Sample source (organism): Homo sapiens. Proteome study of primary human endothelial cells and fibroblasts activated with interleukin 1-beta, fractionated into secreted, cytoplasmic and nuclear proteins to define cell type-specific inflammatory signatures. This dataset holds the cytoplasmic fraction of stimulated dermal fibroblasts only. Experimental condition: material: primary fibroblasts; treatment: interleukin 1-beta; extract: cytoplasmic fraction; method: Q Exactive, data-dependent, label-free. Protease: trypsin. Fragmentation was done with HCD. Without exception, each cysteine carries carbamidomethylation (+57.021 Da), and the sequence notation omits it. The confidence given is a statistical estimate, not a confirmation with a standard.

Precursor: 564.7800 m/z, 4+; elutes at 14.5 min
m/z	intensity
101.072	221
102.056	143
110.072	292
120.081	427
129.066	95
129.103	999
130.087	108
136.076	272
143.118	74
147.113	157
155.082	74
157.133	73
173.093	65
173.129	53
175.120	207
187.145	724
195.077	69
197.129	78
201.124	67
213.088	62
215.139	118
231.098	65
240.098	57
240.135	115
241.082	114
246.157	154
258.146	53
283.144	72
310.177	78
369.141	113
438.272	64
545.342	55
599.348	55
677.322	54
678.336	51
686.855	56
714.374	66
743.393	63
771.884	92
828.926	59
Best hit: TIEEQLDEEHLESHKKYK, fairly confident, 90%
Precursor error: -7.1 ppm
Share of listed intensity explained: 59%
Bond coverage: 5 of 17
Stretches of unproven order: T1-I2, E3-L6, D7-K15
Fragment matches: y1 = 147.11; y2 = 310.18; y3 = 438.27; y12^2 = 771.88; b2 = 215.14; b6 = 714.37; y1-H2O = 129.10; y1-NH3 = 130.09; b2-H2O = 197.13; a2 = 187.15; imm. Q = 101.07; imm. E = 102.06; imm. H = 110.07; imm. Y = 136.08